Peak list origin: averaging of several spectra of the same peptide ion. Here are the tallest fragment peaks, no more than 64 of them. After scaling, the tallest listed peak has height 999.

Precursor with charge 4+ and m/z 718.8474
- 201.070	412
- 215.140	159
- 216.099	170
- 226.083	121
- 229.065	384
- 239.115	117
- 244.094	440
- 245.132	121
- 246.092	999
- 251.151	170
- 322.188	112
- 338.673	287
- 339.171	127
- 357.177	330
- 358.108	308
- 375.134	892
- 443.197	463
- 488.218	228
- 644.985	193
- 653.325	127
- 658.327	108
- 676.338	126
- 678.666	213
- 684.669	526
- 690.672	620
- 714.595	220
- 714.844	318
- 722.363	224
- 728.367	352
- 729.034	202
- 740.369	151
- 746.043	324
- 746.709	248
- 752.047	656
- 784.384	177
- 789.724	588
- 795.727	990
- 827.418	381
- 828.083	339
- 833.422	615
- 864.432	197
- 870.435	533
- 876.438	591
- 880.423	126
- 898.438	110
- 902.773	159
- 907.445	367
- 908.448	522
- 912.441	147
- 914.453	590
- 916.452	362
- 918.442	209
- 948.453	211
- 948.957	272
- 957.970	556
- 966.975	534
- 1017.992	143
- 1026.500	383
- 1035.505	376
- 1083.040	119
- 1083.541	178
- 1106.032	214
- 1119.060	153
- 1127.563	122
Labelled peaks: 676.338 y5 | 338.673 y5++ | 916.452 y15++ | 966.975 y16++ +T | 644.985 y16+++ | 1035.505 y17++ +H | 690.672 y17+++ | 728.367 y18+++ +L | 1127.563 y19++ +A | 752.047 y19+++ | 795.727 y20+++ +M | 833.422 y21+++ +L | 876.438 y22+++ +E | 914.453 y23+++ +N | 246.092 b2 +MN | 375.134 b3 +E | 488.218 b4 +L | 658.327 y5-H2O | 714.844 y11-H2O++ | 907.445 y15-H2O++ | 957.970 y16-H2O++ | 1026.500 y17-H2O++ | 1083.040 y18-H2O++ | 1083.541 y18-NH3++ | 1119.060 y19-NH3++ | 229.065 b2-NH3 | 358.108 b3-NH3 | 714.595 precursor-NH3++++ | 216.099 QS internal | 226.083 NE-H2O internal | 239.115 HT internal | 244.094 NE internal | 245.132 LM internal | 251.151 LH internal | 322.188 ALH internal | 339.171 NEL-H2O internal | 357.177 NEL internal
Best hit: MNELMALHTGQSLEQIERDTERDR [0.90]
Mods: none | Molecular formula: C116H194N38O43S2 | Matched intensity: 64% | Bond coverage: 10 of 23

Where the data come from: Species sampled: Escherichia coli. Which fragmentation method? HCD.